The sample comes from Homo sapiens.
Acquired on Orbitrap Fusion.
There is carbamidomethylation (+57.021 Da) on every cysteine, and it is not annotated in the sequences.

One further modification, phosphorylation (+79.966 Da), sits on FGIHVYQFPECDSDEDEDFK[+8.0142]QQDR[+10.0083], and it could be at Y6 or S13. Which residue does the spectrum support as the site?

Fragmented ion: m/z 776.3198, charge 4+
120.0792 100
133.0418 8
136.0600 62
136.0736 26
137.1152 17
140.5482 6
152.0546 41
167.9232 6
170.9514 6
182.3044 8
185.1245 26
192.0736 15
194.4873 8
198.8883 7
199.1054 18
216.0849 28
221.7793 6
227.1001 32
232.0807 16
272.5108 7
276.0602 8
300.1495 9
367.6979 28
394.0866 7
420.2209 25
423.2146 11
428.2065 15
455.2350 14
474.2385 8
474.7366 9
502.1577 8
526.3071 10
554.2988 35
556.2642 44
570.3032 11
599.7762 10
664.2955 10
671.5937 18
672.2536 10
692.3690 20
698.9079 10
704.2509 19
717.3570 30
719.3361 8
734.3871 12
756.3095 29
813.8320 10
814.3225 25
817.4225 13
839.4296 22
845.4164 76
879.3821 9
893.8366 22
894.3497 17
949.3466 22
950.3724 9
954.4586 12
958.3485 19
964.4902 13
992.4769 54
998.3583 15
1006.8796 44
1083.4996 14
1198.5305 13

The modification lies on S13, hence FGIHVYQFPECDS[+79.9663]DEDEDFK[+8.0142]QQDR[+10.0083]. The observation of b6 at 717.3570, b7 at 845.4164 and b8 at 992.4769 is consistent with S13 and inconsistent with Y6.

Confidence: 0.99
Fragment ions: imm F at 120.0792, imm C(cam) at 133.0418, imm Y at 136.0736, y1 at 185.1245, int PE-CO at 199.1054, int PE at 227.1001, int CD at 276.0602, y2 at 300.1495, y6²⁺ at 420.2209, b7²⁺ at 423.2146, y3 at 428.2065, b4 at 455.2350, int PECD at 502.1577, a5 at 526.3071, b5 at 554.2988, y4 at 556.2642, y9²⁺ at 599.7762, y10²⁺ at 664.2955, y5 at 692.3690, y16³⁺ at 704.2509, b6 at 717.3570, y12-H3PO4²⁺ at 756.3095, y13-H3PO4²⁺ at 813.8320, a7 at 817.4225, y6 at 839.4296, b7 at 845.4164, y14-H3PO4²⁺ at 893.8366, y14-H3PO4²⁺ 13C at 894.3497, y7 at 954.4586, y15-H3PO4²⁺ at 958.3485, a8 at 964.4902, b8 at 992.4769, y16-H3PO4²⁺ at 1006.8796, y8 at 1083.4996, y9 at 1198.5305